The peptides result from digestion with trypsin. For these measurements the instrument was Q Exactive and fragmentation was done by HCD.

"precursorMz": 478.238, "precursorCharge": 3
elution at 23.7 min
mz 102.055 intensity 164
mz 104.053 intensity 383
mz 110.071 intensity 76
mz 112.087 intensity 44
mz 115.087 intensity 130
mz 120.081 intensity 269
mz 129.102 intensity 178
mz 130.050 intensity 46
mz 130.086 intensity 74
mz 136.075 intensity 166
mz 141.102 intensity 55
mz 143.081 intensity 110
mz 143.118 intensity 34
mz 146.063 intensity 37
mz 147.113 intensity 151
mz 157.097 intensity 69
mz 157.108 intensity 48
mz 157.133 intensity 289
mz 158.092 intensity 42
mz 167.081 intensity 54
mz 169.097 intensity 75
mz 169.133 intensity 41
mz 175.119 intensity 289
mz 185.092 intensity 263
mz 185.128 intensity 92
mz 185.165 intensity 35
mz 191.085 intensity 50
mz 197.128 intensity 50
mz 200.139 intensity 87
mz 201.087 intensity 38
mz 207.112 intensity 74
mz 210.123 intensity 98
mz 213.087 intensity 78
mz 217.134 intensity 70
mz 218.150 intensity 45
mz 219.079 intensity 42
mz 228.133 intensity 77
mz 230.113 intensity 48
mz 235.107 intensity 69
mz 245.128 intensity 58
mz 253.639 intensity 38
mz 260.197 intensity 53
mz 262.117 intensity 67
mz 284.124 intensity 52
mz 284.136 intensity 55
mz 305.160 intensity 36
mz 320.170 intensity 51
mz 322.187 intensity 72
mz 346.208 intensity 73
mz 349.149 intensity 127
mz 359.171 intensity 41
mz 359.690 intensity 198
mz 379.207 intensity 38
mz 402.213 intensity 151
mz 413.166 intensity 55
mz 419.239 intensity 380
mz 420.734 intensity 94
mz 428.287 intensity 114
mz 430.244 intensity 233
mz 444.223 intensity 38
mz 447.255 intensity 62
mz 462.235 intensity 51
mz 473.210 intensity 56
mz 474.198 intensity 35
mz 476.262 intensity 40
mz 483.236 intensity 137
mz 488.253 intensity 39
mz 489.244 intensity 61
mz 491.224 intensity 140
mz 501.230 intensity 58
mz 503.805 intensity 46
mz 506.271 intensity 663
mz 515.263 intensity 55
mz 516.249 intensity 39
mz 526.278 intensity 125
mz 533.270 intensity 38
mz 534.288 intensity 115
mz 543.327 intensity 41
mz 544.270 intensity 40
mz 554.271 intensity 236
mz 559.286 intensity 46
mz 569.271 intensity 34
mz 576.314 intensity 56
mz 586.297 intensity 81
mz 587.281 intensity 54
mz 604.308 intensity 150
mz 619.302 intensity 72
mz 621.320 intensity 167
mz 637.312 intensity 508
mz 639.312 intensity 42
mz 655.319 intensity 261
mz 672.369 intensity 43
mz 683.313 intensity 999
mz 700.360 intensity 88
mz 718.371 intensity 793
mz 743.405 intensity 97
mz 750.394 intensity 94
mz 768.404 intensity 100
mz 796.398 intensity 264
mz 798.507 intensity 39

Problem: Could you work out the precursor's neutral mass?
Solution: The expression (m/z − 1.00728) × 3 evaluates to 1431.692 Da.

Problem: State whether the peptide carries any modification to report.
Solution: No, nothing to report.

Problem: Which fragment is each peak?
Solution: y_1 (175.12), y_2 (322.19), y_3 (419.24), y_3^2+ (210.12), y_4 (506.27), y_4^2+ (253.64), y_5 (637.31), y_6 (750.39), b_2 (320.17), b_3 (483.24), b_4 (554.27), b_5 (683.31), b_6 (796.40), y_1-H2O (157.11), y_1-NH3 (158.09), y_2-NH3 (305.16), y_3-NH3 (402.21), y_4-NH3 (489.24), y_4-NH3^2+ (245.13), y_5-H2O (619.30), a_4 (526.28), a_5 (655.32), a_6 (768.40), SP-CO internal (157.10), SP-H2O internal (167.08), SP internal (185.09), MS-CO internal (191.09), AE internal (201.09), YA-CO internal (207.11), MS internal (219.08), YA internal (235.11), immonium E (102.06), immonium M (104.05), immonium R-NH3 (112.09), immonium F (120.08), immonium Y (136.08)

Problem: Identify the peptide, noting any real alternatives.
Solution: RYYAEIMSPFR
Estimated probability: 99%
Alternative assignments: n/a
Another precursor seems to contribute: AASFNIIPSSTGAAK, charge 3, m/z 478.92; its peaks: b_2 (143.08), y_1 (147.11), y_2 (218.15), b_3 (230.11), y_4 (346.21), y_5 (447.26), b_5 (491.22), y_6 (534.29), b_6 (604.31), y_7 (621.32), y_8 (718.37)